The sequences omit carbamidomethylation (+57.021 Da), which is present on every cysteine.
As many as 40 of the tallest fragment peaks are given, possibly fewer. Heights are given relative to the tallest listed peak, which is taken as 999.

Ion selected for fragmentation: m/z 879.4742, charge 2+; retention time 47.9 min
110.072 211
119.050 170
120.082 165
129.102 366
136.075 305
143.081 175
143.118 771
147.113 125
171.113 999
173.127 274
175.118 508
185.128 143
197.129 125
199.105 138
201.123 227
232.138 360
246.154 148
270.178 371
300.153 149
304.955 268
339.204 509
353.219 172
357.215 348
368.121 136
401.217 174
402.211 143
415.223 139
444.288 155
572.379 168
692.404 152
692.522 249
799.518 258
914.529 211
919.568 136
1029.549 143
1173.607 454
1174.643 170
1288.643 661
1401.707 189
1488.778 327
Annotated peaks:
| m/z | ion |
|---|---|
| 143.118 | a2 |
| 171.113 | b2 |
| 173.127 | int. SI-CO |
| 175.118 | y1 |
| 201.123 | int. SI |
| 232.138 | y2 |
| 270.178 | b3 |
| 339.204 | b4-H2O |
| 357.215 | b4 |
| 444.288 | y4 |
| 572.379 | y5 |
| 799.518 | y7 |
| 914.529 | y8 |
| 1029.549 | y9 |
| 1173.607 | y11 |
| 1288.643 | y12 |
| 1401.707 | y13 |
| 1488.778 | y14 |
Peptide call: AVVSIDGSDDLNKLVGR [very strong]
Modified residues: none | Intensity explained: 64% | Cleavages seen: 12 of 16 | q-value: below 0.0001 | Neutral mass: 1756.934 Da | Residues whose order the peaks leave open: A1-V2, G7-S8, L11-N12, L14-V15

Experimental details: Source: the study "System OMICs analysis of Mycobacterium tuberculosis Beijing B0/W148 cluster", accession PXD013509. Sampled organism(s): Mycobacterium tuberculosis. Sample details: material: cells; medium: Middlebrook 7H9 with OADC; extract: whole-cell lysate, in-gel trypsin digest. Peptides were generated by digestion with trypsin. Mass spectrometer used: Q Exactive.